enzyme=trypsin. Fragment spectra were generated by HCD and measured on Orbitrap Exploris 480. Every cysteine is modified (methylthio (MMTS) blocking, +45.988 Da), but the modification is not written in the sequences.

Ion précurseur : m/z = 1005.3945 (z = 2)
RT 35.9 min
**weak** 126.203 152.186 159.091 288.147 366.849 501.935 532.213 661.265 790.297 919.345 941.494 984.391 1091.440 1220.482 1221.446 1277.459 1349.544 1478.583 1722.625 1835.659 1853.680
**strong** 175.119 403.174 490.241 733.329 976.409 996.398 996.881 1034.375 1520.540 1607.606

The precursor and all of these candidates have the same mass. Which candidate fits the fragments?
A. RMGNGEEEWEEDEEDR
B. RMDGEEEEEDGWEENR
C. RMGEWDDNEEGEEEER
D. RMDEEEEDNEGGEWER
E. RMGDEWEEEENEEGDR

Option D.

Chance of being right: 99%
Peaks accounted for: 159.091 -> Imm-W; 175.119 -> y1; 288.147 -> b2; 403.174 -> b3; 490.241 -> y3; 532.213 -> b4; 661.265 -> b5; 733.329 -> y6; 790.297 -> b6; 919.345 -> b7; 976.409 -> y8; 996.398 -> precursor-18^2; 996.881 -> precursor-17^2; 1034.375 -> b8; 1091.440 -> y9; 1220.482 -> y10; 1277.459 -> b10; 1349.544 -> y11; 1478.583 -> y12; 1520.540 -> b13; 1607.606 -> y13; 1722.625 -> y14; 1835.659 -> b15; 1853.680 -> y15